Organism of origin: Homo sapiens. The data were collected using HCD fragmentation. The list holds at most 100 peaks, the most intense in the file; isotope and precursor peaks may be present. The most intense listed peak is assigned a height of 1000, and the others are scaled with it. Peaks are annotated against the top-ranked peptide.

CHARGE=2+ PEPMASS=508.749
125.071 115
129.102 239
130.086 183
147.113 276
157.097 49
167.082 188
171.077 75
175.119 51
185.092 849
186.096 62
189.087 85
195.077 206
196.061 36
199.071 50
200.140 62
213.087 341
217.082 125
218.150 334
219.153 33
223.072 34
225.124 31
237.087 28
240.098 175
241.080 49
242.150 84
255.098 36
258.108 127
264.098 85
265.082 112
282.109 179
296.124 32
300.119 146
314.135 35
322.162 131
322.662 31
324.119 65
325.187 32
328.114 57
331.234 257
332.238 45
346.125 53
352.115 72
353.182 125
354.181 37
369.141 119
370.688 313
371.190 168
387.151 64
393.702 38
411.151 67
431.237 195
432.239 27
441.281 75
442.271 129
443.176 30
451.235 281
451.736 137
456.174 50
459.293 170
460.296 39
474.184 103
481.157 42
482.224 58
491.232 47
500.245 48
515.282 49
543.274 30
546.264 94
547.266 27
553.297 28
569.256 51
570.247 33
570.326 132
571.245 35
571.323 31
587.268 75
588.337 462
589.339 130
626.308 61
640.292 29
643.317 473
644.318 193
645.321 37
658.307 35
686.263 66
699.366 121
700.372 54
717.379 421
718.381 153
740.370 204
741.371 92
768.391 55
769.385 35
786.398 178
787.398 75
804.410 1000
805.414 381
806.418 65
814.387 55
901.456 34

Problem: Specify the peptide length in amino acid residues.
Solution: 9 residues.

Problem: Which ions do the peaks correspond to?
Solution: 147.113 [y1] | 218.150 [y2] | 331.234 [y3] | 459.293 [y4] | 588.337 [y5] | 717.379 [y6] | 804.410 [y7] | 901.456 [y8] | 451.235 [y8++] | 213.087 [b2] | 300.119 [b3] | 686.263 [b6] | 129.102 [y1-H2O] | 130.086 [y1-NH3] | 200.140 [y2-H2O] | 441.281 [y4-H2O] | 442.271 [y4-NH3] | 570.326 [y5-H2O] | 699.366 [y6-H2O] | 786.398 [y7-H2O] | 393.702 [y7-H2O++] | 195.077 [b2-H2O] | 282.109 [b3-H2O] | 411.151 [b4-H2O] | 185.092 [a2] | 189.087 [int. SE-CO] | 199.071 [int. SE-H2O] | 217.082 [int. SE] | 240.098 [int. EQ-H2O] | 242.150 [int. QL] | 258.108 [int. EQ] | 296.124 [int. PSE-H2O] | 314.135 [int. PSE] | 328.114 [int. SEE-H2O] | 346.125 [int. SEE] | 353.182 [int. EQL-H2O] | 369.141 [int. EEQ-H2O] | 371.190 [int. EQL] | 387.151 [int. EEQ] | 443.176 [int. PSEE] | 474.184 [int. SEEQ] | 186.096 [a2 isotope] | 219.153 [y2 isotope] | 332.238 [y3 isotope] | 451.736 [y8++ isotope] | 460.296 [y4 isotope] | 589.339 [y5 isotope] | 700.372 [y6-H2O isotope] | 718.381 [y6 isotope] | 787.398 [y7-H2O isotope] | 805.414 [y7 isotope] | 806.418 [y7 2nd isotope]

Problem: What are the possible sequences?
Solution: DPSEEQLAK [99%]

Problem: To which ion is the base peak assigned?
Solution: m/z 804.410 = y7; the last 7 residues (SEEQLAK), charge 1+.

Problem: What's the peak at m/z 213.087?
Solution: The peak at m/z 213.087 is assigned to b2, which represents the first 2 residues (DP), charge 1+.

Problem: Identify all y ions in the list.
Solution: y1, y2, y3, y4, y5, y6, y7 and y8.